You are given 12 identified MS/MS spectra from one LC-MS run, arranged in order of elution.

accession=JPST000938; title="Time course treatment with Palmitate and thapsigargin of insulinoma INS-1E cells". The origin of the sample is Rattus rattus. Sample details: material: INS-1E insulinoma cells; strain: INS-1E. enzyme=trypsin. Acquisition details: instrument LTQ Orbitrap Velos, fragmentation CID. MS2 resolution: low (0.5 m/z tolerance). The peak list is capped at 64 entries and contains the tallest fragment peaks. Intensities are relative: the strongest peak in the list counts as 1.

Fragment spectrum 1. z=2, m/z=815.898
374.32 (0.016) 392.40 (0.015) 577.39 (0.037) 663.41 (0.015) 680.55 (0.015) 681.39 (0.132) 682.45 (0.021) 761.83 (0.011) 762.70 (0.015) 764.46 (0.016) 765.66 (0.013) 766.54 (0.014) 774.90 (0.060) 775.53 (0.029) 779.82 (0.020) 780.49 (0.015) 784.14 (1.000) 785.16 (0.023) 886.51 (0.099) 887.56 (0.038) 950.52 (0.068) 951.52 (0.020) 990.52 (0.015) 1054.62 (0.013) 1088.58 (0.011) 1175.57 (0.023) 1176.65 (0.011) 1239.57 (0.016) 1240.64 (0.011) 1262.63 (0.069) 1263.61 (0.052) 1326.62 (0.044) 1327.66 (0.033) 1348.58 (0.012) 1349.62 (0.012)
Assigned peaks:
577.39 y5
950.52 y8 +M[+15.9949]PE
681.39 b4
663.41 b4-H2O
682.45 b4 13C
951.52 y8 13C
Best match: [+304.2054]-SSSDM[+15.9949]PETITSR (confidence 90%)

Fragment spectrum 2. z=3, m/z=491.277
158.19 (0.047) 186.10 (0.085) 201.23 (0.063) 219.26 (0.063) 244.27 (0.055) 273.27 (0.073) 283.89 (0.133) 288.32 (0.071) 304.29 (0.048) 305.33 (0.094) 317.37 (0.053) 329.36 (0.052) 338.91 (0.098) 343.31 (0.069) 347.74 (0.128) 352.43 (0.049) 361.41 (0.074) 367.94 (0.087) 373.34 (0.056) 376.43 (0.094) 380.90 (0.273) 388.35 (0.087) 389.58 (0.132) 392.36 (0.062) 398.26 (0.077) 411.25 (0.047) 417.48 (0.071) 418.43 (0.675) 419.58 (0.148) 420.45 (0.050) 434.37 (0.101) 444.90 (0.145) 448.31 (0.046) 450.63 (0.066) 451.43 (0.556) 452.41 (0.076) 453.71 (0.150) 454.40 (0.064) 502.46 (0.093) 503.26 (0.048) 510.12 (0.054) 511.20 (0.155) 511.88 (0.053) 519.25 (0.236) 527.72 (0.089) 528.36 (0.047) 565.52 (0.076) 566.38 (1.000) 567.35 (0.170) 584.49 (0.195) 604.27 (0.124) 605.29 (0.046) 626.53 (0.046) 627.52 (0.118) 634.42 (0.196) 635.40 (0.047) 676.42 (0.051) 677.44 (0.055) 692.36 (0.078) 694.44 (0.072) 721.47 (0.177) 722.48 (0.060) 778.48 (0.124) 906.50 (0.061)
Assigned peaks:
451.43 y1 +K[+304.2054]
566.38 y2 +D
283.89 y2^2
694.44 y3 +Q
347.74 y3^2
376.43 y4^2 +G
527.72 y7^2 +TDS
418.43 b1 +[+304.2054]-I
634.42 b3 +TD
721.47 b4 +S
361.41 b4^2
778.48 b5 +G
906.50 b6 +Q
453.71 b6^2
511.20 b7^2 +D
434.37 y1-NH3
676.42 y3-H2O
677.44 y3-NH3
380.90 b5-H2O^2
444.90 b6-H2O^2
502.46 b7-H2O^2
419.58 b1 13C
452.41 y1 13C
567.35 y2 13C
635.40 b3 13C
722.48 b4 13C
Best match: [+304.2054]-ITDSGQDK[+304.2054] (confidence 99%)

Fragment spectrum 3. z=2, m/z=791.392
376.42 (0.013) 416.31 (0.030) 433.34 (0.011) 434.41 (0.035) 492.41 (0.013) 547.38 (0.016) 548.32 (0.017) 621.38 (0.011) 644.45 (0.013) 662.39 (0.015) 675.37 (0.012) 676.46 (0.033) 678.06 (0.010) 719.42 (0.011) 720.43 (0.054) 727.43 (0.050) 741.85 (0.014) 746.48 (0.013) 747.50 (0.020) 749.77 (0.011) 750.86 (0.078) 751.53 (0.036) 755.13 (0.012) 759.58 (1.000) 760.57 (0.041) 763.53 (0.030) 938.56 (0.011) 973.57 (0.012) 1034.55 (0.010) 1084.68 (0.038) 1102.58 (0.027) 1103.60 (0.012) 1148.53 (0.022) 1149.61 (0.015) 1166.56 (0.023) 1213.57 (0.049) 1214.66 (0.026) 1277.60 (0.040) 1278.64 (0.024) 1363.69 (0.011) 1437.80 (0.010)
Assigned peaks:
416.31 y3 +LQR
434.41 b1 +[+304.2054]-E
662.39 b3 +NN
1166.56 b7
763.53 a4
Best match: [+304.2054]-ENNEM[+15.9949]VELQR (confidence 90%)

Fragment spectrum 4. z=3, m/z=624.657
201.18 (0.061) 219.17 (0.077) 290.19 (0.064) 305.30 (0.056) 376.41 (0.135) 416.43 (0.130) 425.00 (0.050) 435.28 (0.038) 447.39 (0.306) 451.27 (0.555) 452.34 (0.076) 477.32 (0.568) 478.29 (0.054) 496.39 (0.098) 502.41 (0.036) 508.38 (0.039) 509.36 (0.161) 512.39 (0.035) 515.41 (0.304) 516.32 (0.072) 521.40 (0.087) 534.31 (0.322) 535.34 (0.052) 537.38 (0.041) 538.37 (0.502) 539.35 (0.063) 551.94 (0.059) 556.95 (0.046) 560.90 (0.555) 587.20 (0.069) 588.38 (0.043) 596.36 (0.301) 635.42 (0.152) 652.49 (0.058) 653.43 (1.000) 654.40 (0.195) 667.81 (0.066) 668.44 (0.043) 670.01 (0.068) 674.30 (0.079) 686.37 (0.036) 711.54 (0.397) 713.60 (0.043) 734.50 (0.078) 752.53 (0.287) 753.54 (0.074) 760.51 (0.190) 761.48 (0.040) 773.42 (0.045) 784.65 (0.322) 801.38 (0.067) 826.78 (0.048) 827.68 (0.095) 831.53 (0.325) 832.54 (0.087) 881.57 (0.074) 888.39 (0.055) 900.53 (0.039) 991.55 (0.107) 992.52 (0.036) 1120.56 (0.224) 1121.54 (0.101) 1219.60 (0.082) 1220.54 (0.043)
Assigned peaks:
451.27 y1 +K[+304.2054]
538.37 y2 +S
653.43 y3 +D
752.53 y4 +V
881.57 y5 +E
556.95 y7^2 +AC[+57.0215]
670.01 y9^2 +PE
713.60 y10^2 +S
376.41 b1 +[+304.2054]-A
447.39 b2 +A
534.31 b3 +S
760.51 b5 +PE
831.53 b6 +A
416.43 b6^2
991.55 b7 +C[+57.0215]
496.39 b7^2
1120.56 b8 +E
560.90 b8^2
1219.60 b9 +V
667.81 b10^2 +D
711.54 b11^2 +S
635.42 y3-H2O
734.50 y4-H2O
512.39 y6-H2O^2
551.94 b8-H2O^2
521.40 y6^2 or y2-NH3
452.34 y1 13C
535.34 b3 13C
539.35 y2 13C
654.40 y3 13C
753.54 y4 13C
761.48 b5 13C
832.54 b6 13C
992.52 b7 13C
1121.54 b8 13C
1220.54 b9 13C
Best match: [+304.2054]-AASPEAC[+57.0215]EVDSK[+304.2054] (confidence 99%)

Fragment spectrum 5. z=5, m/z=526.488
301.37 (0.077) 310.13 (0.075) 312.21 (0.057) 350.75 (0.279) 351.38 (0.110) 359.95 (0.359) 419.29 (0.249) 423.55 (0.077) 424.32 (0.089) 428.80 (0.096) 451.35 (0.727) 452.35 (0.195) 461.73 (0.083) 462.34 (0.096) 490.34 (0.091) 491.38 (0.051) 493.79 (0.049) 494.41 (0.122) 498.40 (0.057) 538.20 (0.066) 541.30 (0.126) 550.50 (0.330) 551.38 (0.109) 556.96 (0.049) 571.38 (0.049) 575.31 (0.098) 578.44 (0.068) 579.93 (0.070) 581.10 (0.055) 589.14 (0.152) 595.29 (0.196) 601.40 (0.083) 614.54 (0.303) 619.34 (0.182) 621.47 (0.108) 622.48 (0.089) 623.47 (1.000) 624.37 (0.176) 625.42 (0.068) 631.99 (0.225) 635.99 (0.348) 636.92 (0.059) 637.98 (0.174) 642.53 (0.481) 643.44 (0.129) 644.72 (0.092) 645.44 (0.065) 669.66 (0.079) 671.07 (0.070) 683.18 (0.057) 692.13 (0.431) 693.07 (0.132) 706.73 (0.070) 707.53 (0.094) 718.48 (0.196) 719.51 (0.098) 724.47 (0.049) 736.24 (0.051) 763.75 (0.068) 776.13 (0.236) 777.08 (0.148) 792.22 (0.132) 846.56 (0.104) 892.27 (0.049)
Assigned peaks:
451.35 y1 +K[+304.2054]
623.47 y3 +TA
312.21 y3^2
579.93 y7^2
419.29 b1 +[+304.2054]-N
619.34 b3 +VT
718.48 b4 +V
359.95 b4^2
846.56 b5 +Q
635.99 b9^2
692.13 b10^2 +I
601.40 b3-H2O
490.34 a2
452.35 y1 13C
624.37 y3 13C
Best match: [+304.2054]-NVTVQPDDPISFM[+15.9949]QLTAK[+304.2054] (confidence 90%)

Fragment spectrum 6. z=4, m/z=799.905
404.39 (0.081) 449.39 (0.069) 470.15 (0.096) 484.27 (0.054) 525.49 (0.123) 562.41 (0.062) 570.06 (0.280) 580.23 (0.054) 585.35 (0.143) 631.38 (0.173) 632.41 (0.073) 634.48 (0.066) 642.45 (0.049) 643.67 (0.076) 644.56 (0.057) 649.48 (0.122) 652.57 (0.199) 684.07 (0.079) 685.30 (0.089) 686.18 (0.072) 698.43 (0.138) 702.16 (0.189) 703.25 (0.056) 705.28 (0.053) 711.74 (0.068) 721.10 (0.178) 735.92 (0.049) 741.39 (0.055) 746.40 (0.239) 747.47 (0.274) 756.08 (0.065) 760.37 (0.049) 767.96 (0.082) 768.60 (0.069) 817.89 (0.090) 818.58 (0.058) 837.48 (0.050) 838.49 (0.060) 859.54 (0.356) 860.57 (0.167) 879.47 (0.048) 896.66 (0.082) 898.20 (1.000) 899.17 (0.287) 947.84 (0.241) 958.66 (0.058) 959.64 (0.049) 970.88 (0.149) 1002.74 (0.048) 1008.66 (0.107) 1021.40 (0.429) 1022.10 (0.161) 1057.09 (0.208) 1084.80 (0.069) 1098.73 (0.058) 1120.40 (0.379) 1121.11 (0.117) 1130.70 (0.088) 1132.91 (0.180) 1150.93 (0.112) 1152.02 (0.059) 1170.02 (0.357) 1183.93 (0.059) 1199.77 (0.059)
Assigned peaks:
631.38 y5
746.40 y6 +D
859.54 y7 +I
958.66 y8 +V
684.07 y12^2
898.20 y16^2
947.84 y17^2 +V
1021.40 y18^2 +M[+15.9949]
1150.93 y21^2 +STA
404.39 b1 +[+304.2054]-V
562.41 b3 +SA
649.48 b4 +S
652.57 b10^2
702.16 b11^2 +V
1084.80 b18^2
1120.40 b19^2 +A
1170.02 b20^2 +V
632.41 y5 13C
860.57 y7 13C
Best match: [+304.2054]-VSASFTSTAM[+15.9949]VPETTHEAAVIDEDVLR (confidence 99%)

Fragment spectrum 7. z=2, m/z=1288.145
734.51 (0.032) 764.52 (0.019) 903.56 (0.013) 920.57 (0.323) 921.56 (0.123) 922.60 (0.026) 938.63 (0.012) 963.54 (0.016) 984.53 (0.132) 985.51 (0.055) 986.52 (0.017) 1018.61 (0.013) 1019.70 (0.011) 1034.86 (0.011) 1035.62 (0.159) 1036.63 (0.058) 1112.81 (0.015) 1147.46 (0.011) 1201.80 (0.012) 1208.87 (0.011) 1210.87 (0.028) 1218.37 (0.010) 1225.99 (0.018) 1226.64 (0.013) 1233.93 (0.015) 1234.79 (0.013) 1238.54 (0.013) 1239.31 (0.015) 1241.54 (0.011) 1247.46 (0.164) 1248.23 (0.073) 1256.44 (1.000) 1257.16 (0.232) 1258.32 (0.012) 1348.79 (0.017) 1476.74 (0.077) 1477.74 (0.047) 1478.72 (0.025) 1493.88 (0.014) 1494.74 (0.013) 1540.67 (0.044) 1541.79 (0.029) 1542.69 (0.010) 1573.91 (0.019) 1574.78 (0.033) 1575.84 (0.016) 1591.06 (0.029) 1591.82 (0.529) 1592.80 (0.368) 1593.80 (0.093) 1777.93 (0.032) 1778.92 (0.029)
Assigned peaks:
984.53 y8
1540.67 y13
920.57 b5
1035.62 b6 +D
1348.79 b9 +SLL
1476.74 b10 +Q
1591.82 b11 +D
1777.93 b13 +GE
1574.78 b11-NH3
921.56 b5 13C
985.51 y8 13C
1036.63 b6 13C
1477.74 b10 13C
1541.79 y13 13C
1575.84 b11-NH3 13C
1592.80 b11 13C
1778.92 b13 13C
Best match: [+304.2054]-C[+57.0215]SVIRDSLLQDGEFTM[+15.9949]DLR (confidence 90%)

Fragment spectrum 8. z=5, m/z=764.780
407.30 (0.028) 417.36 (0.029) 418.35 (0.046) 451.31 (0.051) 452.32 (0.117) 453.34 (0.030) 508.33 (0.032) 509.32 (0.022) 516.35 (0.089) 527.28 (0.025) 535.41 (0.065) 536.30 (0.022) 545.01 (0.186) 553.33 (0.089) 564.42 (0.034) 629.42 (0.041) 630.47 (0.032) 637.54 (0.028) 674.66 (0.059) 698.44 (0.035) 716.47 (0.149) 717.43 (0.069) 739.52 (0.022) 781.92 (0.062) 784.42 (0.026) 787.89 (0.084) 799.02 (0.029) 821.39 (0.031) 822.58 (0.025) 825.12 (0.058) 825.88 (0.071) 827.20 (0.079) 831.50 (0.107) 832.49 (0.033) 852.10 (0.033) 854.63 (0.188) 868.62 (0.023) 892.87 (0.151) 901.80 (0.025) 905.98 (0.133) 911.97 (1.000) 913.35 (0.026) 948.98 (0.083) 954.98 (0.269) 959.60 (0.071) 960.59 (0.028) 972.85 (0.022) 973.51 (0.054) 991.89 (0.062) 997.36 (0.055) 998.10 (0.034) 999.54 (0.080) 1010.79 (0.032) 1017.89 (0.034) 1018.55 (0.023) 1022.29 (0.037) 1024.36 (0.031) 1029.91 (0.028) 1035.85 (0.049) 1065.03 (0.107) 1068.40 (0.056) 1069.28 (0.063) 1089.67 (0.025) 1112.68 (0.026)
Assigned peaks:
417.36 y3 +ELR
516.35 y4 +V
629.42 y5 +I
1089.67 y9
452.32 b1 +[+304.2054]-F
553.33 b2 +T
716.47 b3 +Y
831.50 b4 +D
959.60 b5 +Q
545.01 b6^2 +E
739.52 y6-H2O
535.41 b2-H2O
698.44 b3-H2O
453.34 b1 13C
536.30 b2-H2O 13C
717.43 b3 13C
832.49 b4 13C
Best match: [+304.2054]-FTYDQEGDSLQM[+15.9949]FHTLERPDQGFQIVELR (confidence 99%)

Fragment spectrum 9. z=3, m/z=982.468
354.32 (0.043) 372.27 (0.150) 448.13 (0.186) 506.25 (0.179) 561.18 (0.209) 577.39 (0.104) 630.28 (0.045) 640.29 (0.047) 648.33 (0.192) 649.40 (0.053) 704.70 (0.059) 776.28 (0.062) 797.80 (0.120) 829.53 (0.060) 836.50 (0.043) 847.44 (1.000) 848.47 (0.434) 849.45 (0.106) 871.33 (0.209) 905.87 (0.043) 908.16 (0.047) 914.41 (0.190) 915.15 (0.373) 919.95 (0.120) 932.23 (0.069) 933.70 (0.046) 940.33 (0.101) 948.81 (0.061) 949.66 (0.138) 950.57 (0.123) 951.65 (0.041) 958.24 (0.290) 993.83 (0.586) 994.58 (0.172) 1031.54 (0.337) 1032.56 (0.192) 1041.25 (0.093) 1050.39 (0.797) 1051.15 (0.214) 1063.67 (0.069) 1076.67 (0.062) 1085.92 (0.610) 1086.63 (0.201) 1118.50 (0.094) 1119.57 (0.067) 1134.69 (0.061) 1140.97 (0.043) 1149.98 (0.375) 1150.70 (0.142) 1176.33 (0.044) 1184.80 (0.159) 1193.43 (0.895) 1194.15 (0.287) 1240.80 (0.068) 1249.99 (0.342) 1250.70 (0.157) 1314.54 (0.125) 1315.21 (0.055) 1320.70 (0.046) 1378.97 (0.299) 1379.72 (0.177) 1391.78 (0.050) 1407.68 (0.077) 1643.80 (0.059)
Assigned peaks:
506.25 y4
577.39 y5 +A
648.33 y6 +A
836.50 y8 +ST
1063.67 y10 +LN
1320.70 y12 +QE
1407.68 y13 +S
797.80 y15^2 +SV
871.33 y16^2 +F
914.41 y17^2 +S
958.24 y18^2 +S
993.83 y19^2 +A
1050.39 y20^2 +L
1085.92 y21^2 +A
1193.43 y23^2 +SQ
1249.99 y24^2 +L
1314.54 y25^2 +E
1378.97 y26^2 +E
448.13 b3 +[+42.0106]-M[+15.9949]EE
561.18 b4 +L
776.28 b6 +SQ
847.44 b7 +A
1031.54 b9 +LA
1118.50 b10 +S
1041.25 y20-H2O^2
1076.67 y21-H2O^2
1240.80 y24-H2O^2
1149.98 b21^2 or y22^2
649.40 y6 13C
848.47 b7 13C
1032.56 b9 13C
1119.57 b10 13C
Best match: [+42.0106]-M[+15.9949]EELSQALASSFSVSQELNSTAAPHPR (confidence 99%)

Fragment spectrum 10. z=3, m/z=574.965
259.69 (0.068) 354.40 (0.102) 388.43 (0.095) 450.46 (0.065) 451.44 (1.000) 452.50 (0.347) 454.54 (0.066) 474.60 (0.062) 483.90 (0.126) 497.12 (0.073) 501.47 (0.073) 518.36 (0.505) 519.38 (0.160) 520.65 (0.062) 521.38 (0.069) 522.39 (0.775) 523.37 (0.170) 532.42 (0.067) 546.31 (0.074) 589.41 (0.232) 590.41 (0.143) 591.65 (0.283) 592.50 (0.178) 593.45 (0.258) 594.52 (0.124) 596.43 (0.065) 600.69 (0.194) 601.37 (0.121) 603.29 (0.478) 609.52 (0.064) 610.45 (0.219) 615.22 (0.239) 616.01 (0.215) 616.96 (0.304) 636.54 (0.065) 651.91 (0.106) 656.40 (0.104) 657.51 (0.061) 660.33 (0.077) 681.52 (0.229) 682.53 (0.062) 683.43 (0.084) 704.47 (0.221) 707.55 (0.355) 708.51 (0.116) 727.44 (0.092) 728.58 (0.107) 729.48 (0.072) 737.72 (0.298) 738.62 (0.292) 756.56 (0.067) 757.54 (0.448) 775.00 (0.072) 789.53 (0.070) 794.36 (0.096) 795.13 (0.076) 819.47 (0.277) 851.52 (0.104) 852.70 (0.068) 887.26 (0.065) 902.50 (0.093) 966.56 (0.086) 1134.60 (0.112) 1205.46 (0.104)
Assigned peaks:
518.36 y4
259.69 y4^2
589.41 y5 +A
704.47 y6 +D
819.47 y7 +D
966.56 y8 +F
483.90 y8^2
636.54 y11^2 +SAF
610.45 b3 +[+304.2054]-FSA
757.54 b4 +F
1134.60 b7 +FDD
603.29 b8^2 +A
651.91 b9^2 +P
775.00 b11^2 +VF
521.38 b2-H2O
519.38 y4 13C
Best match: [+304.2054]-FSAFFDDAPVFR (confidence 99%)

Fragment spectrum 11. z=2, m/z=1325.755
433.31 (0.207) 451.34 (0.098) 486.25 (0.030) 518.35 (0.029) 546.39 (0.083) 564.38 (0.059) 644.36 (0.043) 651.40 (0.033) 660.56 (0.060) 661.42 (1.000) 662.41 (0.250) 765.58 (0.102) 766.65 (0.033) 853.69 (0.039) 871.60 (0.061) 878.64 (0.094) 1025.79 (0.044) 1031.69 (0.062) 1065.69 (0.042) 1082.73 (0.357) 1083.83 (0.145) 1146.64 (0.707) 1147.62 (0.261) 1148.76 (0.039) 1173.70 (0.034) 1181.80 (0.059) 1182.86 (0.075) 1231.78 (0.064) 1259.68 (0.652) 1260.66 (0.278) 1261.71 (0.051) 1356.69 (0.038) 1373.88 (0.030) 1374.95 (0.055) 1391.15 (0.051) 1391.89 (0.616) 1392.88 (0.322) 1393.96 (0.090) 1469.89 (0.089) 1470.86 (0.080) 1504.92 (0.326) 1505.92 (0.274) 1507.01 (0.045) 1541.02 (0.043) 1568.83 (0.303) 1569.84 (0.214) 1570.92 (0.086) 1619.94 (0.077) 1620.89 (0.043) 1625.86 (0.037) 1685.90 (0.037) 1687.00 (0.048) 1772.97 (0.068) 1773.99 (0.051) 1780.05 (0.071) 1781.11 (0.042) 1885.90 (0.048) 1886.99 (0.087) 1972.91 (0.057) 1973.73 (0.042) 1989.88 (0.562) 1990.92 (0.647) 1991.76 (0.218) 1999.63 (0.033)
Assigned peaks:
451.34 y1 +K[+304.2054]
564.38 y2 +L
651.40 y3 +S
765.58 y4 +N
878.64 y5 +I
1025.79 y6 +F
1082.73 y7 +G
1181.80 y8 +V
1391.89 y10 +PL
1504.92 y11 +I
1619.94 y12 +D
1780.05 y13 +C[+57.0215]
433.31 b1 +[+304.2054]-Q
546.39 b2 +L
661.42 b3 +D
871.60 b5 +PL
1031.69 b6 +C[+57.0215]
1146.64 b7 +D
1259.68 b8 +I
1356.69 b9 +P
1469.89 b10 +L
1568.83 b11 +V
1625.86 b12 +G
1772.97 b13 +F
1065.69 y7-NH3
1373.88 y10-H2O
1374.95 y10-NH3
644.36 b3-NH3
853.69 b5-H2O
518.35 a2
1231.78 a8
662.41 b3 13C
766.65 y4 13C
1083.83 y7 13C
1147.62 b7 13C
1260.66 b8 13C
1392.88 y10 13C
1470.86 b10 13C
1505.92 y11 13C
1569.84 b11 13C
1620.89 y12 13C
1773.99 b13 13C
1781.11 y13 13C
Best match: [+304.2054]-QLDPLC[+57.0215]DIPLVGFINSLK[+304.2054] (confidence 99%)

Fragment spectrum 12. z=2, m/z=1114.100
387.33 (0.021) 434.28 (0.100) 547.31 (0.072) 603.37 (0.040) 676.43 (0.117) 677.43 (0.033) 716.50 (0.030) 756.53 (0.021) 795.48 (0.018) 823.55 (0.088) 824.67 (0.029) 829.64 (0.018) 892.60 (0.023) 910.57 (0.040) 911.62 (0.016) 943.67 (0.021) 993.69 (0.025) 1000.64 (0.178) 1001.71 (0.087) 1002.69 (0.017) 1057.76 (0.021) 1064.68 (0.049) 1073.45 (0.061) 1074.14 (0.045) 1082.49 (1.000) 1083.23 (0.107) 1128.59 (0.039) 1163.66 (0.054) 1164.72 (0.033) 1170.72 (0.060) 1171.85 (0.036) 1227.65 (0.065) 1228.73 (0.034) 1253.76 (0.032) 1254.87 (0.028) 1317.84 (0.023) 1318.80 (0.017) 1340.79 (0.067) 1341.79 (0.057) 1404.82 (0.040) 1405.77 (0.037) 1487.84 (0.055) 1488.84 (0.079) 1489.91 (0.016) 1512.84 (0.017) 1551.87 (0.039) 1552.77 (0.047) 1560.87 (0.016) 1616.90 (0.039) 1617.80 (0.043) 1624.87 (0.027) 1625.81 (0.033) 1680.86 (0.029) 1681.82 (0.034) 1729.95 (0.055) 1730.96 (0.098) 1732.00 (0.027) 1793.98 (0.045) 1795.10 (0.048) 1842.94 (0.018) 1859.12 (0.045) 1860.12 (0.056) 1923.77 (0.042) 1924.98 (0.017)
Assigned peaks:
387.33 y3 +LVR
603.37 y5 +SE
716.50 y6 +I
829.64 y7 +L
943.67 y8 +N
1000.64 y9 +G
1170.72 y11 +AV
1317.84 y12 +M[+15.9949]
1404.82 y13 +S
1551.87 y14 +F
1680.86 y15 +E
1793.98 y16 +L
434.28 b1 +[+304.2054]-E
547.31 b2 +L
676.43 b3 +E
823.55 b4 +F
910.57 b5 +S
1128.59 b7 +M[+15.9949]A
1227.65 b8 +V
1624.87 b12
892.60 b5-H2O
795.48 a4
677.43 b3 13C
824.67 b4 13C
911.62 b5 13C
1001.71 y9 13C
1171.85 y11 13C
1228.73 b8 13C
1318.80 y12 13C
1405.77 y13 13C
1625.81 b12 13C
1681.82 y15 13C
1795.10 y16 13C
Best match: [+304.2054]-ELEFSM[+15.9949]AVGNLISELVR (confidence 99%)